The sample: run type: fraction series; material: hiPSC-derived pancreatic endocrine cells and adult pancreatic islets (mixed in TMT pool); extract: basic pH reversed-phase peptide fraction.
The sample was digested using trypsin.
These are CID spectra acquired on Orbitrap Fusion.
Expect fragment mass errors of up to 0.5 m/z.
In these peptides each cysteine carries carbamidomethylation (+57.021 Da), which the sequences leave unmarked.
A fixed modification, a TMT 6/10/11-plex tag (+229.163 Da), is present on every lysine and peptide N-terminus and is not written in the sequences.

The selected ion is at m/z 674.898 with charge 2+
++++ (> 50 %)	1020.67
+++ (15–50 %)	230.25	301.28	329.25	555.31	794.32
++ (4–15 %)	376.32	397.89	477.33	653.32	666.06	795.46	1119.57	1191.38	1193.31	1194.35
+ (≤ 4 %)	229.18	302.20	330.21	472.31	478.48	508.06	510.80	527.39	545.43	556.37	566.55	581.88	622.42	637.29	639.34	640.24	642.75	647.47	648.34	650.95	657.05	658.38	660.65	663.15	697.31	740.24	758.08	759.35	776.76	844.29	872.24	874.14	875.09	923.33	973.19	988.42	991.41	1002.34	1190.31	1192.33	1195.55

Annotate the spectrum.
376.32 y1 +K, 477.33 y2 +T, 640.24 y3 +Y, 697.31 y4 +G, 794.32 y5 +P, 397.89 y5^2+, 1020.67 y7 +PE, 329.25 b1 +V, 555.31 b3 +PE, 301.28 a1, 527.39 a3, 666.06 parent-H2O^2+, 478.48 y2 isotope, 556.37 b3 isotope, 795.46 y5 isotope

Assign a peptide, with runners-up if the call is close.
VPEPGYTK (very strong)

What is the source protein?
Small proline-rich protein 3 (SPRR3, Q9UBC9), residues 101 to 108.